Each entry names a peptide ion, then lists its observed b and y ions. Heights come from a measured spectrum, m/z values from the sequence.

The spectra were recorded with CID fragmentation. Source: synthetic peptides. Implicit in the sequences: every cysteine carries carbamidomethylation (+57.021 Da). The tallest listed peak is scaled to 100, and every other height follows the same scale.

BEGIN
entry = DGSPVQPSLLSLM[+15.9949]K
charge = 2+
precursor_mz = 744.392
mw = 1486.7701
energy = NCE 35
mz;intensity;ion
294.148;1;y2
407.232;2;y3
456.209;8;b5
494.264;13;y4
516.792;2;y9++
566.326;13;y10++
584.267;24;b6
607.348;6;y5
614.852;100;y11++
658.368;8;y12++
686.879;2;y13++
720.432;2;y6
807.464;2;y7
881.436;3;b9
904.517;88;y8
994.520;8;b10
1032.576;20;y9
1081.552;1;b11
1131.644;2;y10
1194.636;1;b12
1228.697;4;y11
1341.672;1;b13
END

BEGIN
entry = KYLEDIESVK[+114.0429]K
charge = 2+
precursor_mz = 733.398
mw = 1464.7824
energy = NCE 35
mz;intensity;ion
292.166;13;b2
389.251;60;y2
405.250;15;b3
488.319;16;y3
489.743;4;b8++
531.277;2;y8++
534.292;15;b4
539.277;1;b9++
575.351;77;y4
587.819;6;y9++
649.319;50;b5
660.346;16;b10++
669.351;37;y10++
704.394;78;y5
762.403;27;b6
817.478;81;y6
891.446;40;b7
932.505;78;y7
978.478;13;b8
1061.547;70;y8
1077.546;56;b9
1174.631;100;y9
1319.684;39;b10
1337.695;78;y10
END

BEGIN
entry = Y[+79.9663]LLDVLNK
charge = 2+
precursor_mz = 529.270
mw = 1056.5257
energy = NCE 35
mz;intensity;ion
261.156;19;y2
357.121;52;b2
374.240;46;y3
470.205;36;b3
473.308;24;y4
585.232;14;b4
588.335;82;y5
684.300;45;b5
701.419;100;y6
797.384;28;b6
814.503;4;y7
911.427;17;b7
END